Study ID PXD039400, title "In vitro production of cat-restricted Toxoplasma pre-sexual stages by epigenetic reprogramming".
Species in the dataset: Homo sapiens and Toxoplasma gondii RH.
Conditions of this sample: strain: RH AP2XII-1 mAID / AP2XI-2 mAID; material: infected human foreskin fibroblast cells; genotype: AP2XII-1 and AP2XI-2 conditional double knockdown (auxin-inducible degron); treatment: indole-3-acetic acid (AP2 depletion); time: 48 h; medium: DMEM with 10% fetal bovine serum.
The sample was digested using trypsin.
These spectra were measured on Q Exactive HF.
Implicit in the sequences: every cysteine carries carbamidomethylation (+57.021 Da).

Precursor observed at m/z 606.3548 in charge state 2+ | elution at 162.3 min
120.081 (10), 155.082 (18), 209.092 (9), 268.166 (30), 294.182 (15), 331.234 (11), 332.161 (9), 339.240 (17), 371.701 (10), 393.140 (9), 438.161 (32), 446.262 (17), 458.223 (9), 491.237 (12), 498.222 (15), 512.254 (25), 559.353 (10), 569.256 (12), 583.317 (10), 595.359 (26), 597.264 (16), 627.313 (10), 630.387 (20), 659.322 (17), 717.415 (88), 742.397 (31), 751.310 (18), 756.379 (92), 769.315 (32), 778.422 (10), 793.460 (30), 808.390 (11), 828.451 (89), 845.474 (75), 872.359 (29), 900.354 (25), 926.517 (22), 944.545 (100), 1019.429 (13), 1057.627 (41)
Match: GPLVQSALDALK (very strong)
Modifications: none
Molecular formula: C54H94N14O17
Calculated monoisotopic mass: 1210.6921 Da
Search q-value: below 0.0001
Labelled peaks:
120.081 10 ?
155.082 18 b2
209.092 9 ?
268.166 30 b3
294.182 15 ?
331.234 11 y3
332.161 9 ?
339.240 17 ?
371.701 10 ?
393.140 9 ?
438.161 32 ?
446.262 17 y4
458.223 9 ?
491.237 12 ?
498.222 15 ?
512.254 25 ?
559.353 10 ?
569.256 12 ?
583.317 10 ?
595.359 26 ?
597.264 16 ?
627.313 10 ?
630.387 20 y6
659.322 17 ?
717.415 88 y7
742.397 31 ?
751.310 18 ?
756.379 92 ?
769.315 32 ?
778.422 10 ?
793.460 30 ?
808.390 11 ?
828.451 89 y8-NH3
845.474 75 y8
872.359 29 ?
900.354 25 ?
926.517 22 ?
944.545 100 y9
1019.429 13 ?
1057.627 41 y10